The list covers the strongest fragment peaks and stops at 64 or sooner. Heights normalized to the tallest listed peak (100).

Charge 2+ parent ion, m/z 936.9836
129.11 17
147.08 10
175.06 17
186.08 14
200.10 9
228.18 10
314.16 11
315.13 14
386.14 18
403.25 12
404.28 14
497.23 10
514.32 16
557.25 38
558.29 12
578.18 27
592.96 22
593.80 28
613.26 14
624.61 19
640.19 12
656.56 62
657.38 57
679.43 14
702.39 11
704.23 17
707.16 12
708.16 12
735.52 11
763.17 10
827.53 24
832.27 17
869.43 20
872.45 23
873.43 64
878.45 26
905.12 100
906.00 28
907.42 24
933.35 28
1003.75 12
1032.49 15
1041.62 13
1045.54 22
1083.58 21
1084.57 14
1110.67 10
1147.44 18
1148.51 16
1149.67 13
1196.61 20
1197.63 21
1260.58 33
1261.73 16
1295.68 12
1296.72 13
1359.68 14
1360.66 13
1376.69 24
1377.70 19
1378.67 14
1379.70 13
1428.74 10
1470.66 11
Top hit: LSNAQVIDVTKM(+15.99)PNNGR
Conf.: very high, 99%
Modified residues: oxidation on M12; Molecular formula: C77H133N25O27S; Calculated monoisotopic mass: 1871.9523 Da; Mass error: +0.2 ppm; Explained intensity: 27%; Backbone bonds with an ion: 11 of 16; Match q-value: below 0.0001; Observed mass: 1871.953 Da
Fragment annotation: y(5) 557.25 | y(11) 1260.58 | y(8) 933.35 | b(4) 386.14 | y(10) 1147.44 | y(6) 704.23 | y(7) 832.27 | y(1) 175.06 | b(5) 514.32 | y(10) isotope 1148.51 | y(11) isotope 1261.73 | y(9) 1032.49 | b(6) 613.26 | y(12) 1359.68 | b(3) 315.13 | b(10) 1041.62 | y(12) isotope 1360.66 | y(5) isotope 558.29 | y(13)-NH3 1470.66 | b(5)-NH3 497.23

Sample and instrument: enzyme=trypsin. Acquired on Orbitrap Fusion with HCD. Fragment masses are of low resolution, good to about 0.5 m/z.